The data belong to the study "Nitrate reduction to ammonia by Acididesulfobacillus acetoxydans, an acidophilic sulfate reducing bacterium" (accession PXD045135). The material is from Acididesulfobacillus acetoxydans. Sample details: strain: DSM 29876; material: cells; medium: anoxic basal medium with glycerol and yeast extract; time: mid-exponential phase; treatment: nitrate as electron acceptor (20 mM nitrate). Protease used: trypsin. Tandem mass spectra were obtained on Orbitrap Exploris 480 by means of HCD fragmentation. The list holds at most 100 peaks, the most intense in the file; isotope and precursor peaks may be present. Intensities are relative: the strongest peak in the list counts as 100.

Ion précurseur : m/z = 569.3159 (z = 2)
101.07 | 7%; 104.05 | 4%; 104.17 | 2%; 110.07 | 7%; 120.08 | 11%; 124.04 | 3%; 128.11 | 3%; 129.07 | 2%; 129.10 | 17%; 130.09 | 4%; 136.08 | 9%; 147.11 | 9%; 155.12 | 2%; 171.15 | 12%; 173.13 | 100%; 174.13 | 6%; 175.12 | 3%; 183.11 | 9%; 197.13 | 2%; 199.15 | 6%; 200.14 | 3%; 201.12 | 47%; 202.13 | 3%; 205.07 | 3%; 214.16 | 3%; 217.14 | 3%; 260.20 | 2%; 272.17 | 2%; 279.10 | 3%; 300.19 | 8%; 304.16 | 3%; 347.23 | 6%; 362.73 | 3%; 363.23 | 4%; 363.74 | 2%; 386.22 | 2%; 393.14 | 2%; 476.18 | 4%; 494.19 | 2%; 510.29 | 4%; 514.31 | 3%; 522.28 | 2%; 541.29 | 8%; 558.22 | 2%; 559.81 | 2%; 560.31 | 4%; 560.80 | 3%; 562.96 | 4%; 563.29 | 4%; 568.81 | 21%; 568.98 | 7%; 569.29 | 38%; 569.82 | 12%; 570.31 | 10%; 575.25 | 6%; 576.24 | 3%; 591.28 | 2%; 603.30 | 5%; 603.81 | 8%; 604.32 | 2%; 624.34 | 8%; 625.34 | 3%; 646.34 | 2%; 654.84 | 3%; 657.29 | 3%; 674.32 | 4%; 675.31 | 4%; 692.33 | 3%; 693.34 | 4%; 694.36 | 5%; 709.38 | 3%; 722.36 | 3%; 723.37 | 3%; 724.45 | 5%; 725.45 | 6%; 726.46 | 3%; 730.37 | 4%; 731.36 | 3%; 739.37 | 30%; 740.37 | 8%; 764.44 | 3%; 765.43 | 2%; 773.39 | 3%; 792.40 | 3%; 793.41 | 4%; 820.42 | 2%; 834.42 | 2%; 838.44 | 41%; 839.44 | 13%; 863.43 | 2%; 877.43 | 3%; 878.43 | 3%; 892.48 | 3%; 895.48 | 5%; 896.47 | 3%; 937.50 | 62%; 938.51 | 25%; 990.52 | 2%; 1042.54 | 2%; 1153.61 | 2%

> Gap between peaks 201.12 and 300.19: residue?
They sit 99.07 apart, and that matches valine (V) (residue mass 99.07).

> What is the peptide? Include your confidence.
TVVVDNYTVK 0.99

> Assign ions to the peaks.
y1-H2O: 129.10
y1-NH3: 130.09
imm. Y: 136.08
y1: 147.11
internal VV-CO: 171.15
a2: 173.13
a2 isotope: 174.13
b2-H2O: 183.11
internal VV: 199.15
b2: 201.12
b2 isotope: 202.13
b3: 300.19
y3: 347.23
internal DNY: 393.14
internal DNYT: 494.19
y4: 510.29
precursor-H2O++: 560.31
precursor-H2O++ isotope: 560.80
y5: 624.34
y5 isotope: 625.34
y6: 739.37
y6 isotope: 740.37
b7-H2O: 773.39
y7-H2O: 820.42
y7: 838.44
y7 isotope: 839.44
y8: 937.50
y8 isotope: 938.51